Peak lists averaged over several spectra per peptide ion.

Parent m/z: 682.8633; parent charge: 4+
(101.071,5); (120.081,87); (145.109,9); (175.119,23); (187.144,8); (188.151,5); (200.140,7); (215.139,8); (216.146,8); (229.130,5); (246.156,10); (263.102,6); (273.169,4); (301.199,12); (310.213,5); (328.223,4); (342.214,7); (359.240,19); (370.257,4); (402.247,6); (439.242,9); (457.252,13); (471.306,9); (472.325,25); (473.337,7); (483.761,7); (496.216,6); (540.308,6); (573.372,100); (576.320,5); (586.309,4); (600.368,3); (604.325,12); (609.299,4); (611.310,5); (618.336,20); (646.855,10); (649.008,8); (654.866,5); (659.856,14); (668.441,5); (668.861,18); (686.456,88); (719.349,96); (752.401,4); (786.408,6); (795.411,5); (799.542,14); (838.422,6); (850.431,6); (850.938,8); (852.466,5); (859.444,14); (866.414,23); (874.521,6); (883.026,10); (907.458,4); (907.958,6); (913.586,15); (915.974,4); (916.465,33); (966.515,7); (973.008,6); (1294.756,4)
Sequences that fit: {"(itraq4)-AGPSFDFPK(itraq4)TPSS(ph)QNLLTLLAR": "45%", "(itraq4)-AGPSFDFPK(itraq4)TPS(ph)SQNLLTLLAR": "35%", "(itraq4)-AGPSFDFPK(itraq4)T(ph)PSSQNLLTLLAR": "15%"}
These differ only in where the modification sits.
Source protein: Serine/threonine-protein kinase ULK1 (Ulk1, O70405)
Position in protein: 626-647
Organism: Mus musculus
Assignments (first sequence):
m/z 175.119: y1
m/z 246.156: y2
m/z 359.240: y3
m/z 472.325: y4
m/z 573.372: y5
m/z 686.456: y6
m/z 799.542: y7
m/z 913.586: y8
m/z 216.146: b1
m/z 273.169: b2
m/z 457.252: b4
m/z 604.325: b5
m/z 719.349: b6
m/z 866.414: b7
m/z 618.336: b9++
m/z 668.861: b10++
m/z 229.130: y2-NH3
m/z 668.441: y6-H2O
m/z 1294.756: y12-H3PO4
m/z 883.026: y15-H3PO4++
m/z 439.242: b4-H2O
m/z 586.309: b5-H2O
m/z 659.856: b10-H2O++
m/z 795.411: b13-H3PO4++
m/z 859.444: b14-H3PO4++
m/z 916.465: b15-H3PO4++
m/z 973.008: b16-H3PO4++
m/z 188.151: a1
m/z 576.320: a5
m/z 838.422: a7
m/z 187.144: internal LT-CO
m/z 215.139: internal LT
m/z 263.102: internal FD
m/z 310.213: internal LLT-H2O
m/z 328.223: internal LLT
m/z 370.257: internal PK(itraq4)
m/z 471.306: internal PK(itraq4)T
m/z 101.071: Q immonium
m/z 120.081: F immonium
m/z 145.109: whole tag
m/z 473.337: y4 13C

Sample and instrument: Sample from Mus musculus. The method of fragmentation was HCD.